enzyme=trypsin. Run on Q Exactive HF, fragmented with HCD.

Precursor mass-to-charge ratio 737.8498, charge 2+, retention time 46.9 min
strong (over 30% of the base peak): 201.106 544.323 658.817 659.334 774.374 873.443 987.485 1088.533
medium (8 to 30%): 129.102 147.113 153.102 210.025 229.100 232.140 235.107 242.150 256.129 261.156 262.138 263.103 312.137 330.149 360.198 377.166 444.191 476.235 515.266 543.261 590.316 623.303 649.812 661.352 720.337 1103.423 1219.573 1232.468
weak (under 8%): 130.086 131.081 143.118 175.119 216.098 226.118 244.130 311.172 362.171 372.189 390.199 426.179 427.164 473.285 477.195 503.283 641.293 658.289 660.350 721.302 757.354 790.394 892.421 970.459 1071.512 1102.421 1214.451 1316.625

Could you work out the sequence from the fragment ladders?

The uncharged mass of the precursor at m/z 737.8498 (2+) is 1473.685 Da.

y series, C-terminal residue first, counted from water plus a proton (19.018):
y1 175.119: +156.101 = R
y2 232.140: +57.021 = G
y3 360.198: +128.058 = Q
y4 473.285: +113.087 = L/I
y5 544.323: +71.038 = A
y7 774.374: +230.051 = perhaps D + D
y8 873.443: +99.069 = V
y9 987.485: +114.042 = N
y10 1088.533: +101.048 = T
y11 1219.573: +131.040 = M
y12 1316.625: +97.052 = P
Step from the final y ion to the whole peptide (MH+): 158.07 = a mass that would fit A + S, or G + T

Reading, N- to C-terminus: [158.07 Da]PMTNV[230.051 Da]ALQGR (unresolved stretches are given as masses). Mass does not tell L from I, so L stands for either.

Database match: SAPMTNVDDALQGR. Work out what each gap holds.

Gap 158.07 -> SA (158.069)
Gap 230.051 -> DD (230.054)
Its calculated mass is 1473.688 Da, and the precursor gives 1473.685.

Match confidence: almost certain, 99%
Ions assigned:
y7	774.37
y10	1088.53
y12++	658.82
y9	987.49
y5	544.32
y8	873.44
internal PM-CO	201.11
y12-H2O++	649.81
internal PM	229.10
y11	1219.57
internal PMT	330.15
internal PMTN	444.19
internal PMTNV	543.26
y2	232.14
b3	256.13
internal PMT-H2O	312.14
y3	360.20
internal LQ	242.15
y12	1316.63
internal TN	216.10
y4	473.29
a2	131.08
y1	175.12
y10-NH3	1071.51
y7-NH3	757.35
internal PMTNVD	658.29
y9-NH3	970.46